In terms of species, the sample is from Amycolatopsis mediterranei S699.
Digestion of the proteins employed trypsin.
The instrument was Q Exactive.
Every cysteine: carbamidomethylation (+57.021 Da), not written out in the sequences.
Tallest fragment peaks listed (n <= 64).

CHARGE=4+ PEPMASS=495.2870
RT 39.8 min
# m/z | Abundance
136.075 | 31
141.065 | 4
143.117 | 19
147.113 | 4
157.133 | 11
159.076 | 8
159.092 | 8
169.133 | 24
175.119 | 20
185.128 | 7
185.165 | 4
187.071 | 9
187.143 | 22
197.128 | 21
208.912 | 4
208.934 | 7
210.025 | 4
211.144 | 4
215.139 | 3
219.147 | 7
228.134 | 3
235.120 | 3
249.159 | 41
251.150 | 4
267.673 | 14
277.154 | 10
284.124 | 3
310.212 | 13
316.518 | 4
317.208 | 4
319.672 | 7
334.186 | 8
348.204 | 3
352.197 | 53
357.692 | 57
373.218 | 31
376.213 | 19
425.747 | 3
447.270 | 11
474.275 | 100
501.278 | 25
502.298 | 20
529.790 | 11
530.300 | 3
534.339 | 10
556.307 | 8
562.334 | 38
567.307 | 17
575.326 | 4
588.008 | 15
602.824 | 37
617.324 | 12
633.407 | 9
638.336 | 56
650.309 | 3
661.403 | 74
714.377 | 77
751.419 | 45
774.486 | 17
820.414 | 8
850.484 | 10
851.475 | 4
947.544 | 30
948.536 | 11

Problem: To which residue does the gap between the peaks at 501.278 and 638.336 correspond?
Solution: Difference 137.058, in line with histidine (H) (residue mass 137.059).

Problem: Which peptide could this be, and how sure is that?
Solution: TIHPIVIAGEPVLHQPTR (prob. 0.99)

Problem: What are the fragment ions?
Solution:
157.133 internal IA-CO
159.076 internal GE-CO
175.119 y1+
185.128 internal IA
187.071 internal GE
187.143 a2+
197.128 b2-H2O+
211.144 internal PI
215.139 b2+
235.120 internal HP
251.150 internal IH
284.124 internal GEP
310.212 internal PIV
316.518 y8+++
319.672 y5++
334.186 b3-H2O+
348.204 internal IHP
352.197 b3+
373.218 y3+
376.213 y6++
425.747 y7++
447.270 internal HPIV
474.275 y8++
501.278 y4+
529.790 y9-H2O++
534.339 a5+
562.334 b5+
567.307 y10++
575.326 internal PVLHQ
602.824 y11++
633.407 a6+
638.336 y5+
661.403 b6+
751.419 y6+
774.486 b7+
850.484 y7+
947.544 y8+

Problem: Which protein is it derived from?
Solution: Peptide deformylase (def, A0A9R0UDY4), residues 2 to 19.

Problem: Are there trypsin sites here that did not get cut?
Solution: No, none.

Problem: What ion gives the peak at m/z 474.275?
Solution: The ion observed at m/z 474.275 is y8++. It represents the last 8 residues (PVLHQPTR), charge 2+.